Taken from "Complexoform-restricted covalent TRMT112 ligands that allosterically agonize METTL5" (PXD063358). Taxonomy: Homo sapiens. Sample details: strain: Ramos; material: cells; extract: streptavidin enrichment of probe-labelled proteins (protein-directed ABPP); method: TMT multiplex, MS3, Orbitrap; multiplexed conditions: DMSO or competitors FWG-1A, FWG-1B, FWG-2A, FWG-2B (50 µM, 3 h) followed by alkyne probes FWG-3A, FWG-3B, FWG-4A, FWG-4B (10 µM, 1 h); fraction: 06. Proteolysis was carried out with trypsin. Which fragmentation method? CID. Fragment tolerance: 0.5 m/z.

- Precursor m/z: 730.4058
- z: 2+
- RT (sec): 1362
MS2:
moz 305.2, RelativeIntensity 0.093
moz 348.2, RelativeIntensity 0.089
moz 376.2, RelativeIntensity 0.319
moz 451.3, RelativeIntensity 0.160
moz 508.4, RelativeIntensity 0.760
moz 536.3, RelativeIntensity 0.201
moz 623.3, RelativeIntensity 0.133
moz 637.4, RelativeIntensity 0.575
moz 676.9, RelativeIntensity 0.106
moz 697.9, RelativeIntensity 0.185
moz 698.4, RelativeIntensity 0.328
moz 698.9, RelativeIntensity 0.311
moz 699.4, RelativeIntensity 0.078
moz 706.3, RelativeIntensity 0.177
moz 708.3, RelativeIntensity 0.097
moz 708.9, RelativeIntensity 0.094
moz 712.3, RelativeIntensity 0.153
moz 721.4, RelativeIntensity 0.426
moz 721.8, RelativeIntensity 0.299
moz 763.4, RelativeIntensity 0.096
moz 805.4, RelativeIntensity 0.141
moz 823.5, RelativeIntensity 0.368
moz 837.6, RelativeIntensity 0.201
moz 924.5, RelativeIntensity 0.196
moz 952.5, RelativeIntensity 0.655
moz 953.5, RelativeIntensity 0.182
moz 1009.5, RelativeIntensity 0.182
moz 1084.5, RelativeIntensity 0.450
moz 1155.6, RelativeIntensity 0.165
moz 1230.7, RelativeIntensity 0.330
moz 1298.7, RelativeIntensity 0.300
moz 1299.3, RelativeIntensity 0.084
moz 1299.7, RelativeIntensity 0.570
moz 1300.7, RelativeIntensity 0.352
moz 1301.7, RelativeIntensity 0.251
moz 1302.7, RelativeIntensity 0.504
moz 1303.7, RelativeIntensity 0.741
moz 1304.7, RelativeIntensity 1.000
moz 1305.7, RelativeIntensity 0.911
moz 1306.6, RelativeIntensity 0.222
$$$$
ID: [+304.2071]-AC[+57.0215]STVEGK[+304.2071]
Confidence: very strong
Competing matches: none in contention
Modifications: a TMTpro tag on the N-terminus, carbamidomethylation on C2 and a TMTpro tag on K8
Mass error: -1.9 ppm
Explained intensity: 42%
Backbone bonds with an ion: 6 of 7
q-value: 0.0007
Protein: BRCA1-A complex subunit RAP80 (UIMC1, Q96RL1)
Position in protein: 600-607
Species: Homo sapiens
Observed mass: 1458.797 Da
Order taken from the database: T4-V5
Matched peaks:
348.2	a1
376.2	b1
451.3	y1
508.4	y2
536.3	b2
623.3	b3
637.4	y3
706.3	b4-H2O
721.4	p-H2O(2+)
805.4	b5-H2O
823.5	b5
837.6	y5
924.5	y6
952.5	b6
953.5	b6 isotope
1009.5	b7
1084.5	y7